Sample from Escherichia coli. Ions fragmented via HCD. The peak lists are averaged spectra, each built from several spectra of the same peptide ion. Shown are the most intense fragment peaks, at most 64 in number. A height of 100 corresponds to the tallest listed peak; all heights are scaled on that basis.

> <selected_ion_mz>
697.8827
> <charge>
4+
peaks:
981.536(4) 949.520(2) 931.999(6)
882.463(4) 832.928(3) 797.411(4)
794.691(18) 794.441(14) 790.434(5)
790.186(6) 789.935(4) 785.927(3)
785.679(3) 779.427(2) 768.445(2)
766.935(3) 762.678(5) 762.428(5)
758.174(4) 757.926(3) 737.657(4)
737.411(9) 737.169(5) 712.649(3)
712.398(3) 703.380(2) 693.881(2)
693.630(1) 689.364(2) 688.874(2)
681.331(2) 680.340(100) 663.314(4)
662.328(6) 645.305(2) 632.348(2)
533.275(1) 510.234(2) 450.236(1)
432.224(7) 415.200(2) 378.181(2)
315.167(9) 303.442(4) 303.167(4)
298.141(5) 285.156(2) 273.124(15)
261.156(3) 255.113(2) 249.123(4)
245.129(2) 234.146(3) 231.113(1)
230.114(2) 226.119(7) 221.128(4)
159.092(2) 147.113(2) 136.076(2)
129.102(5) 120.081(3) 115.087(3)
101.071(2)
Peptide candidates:
- QTLLGNSLVVVAPKASEQKDFTIDSK, probability 0.90
Formula: C123H206N32O41
Explained intensity: 12%
Cleavages seen: 8 of 25
Marked peaks: {"a1": 101.071, "imm F": 120.081, "y1-H2O": 129.102, "y1": 147.113, "b2": 230.114, "y2": 234.146, "precursor-NH3^4+": 693.630, "precursor-NH3^4+ isotope": 693.881, "y14^2+": 797.411, "y15^2+": 832.928, "y16^2+": 882.463, "y17^2+": 931.999, "y18^2+": 981.536}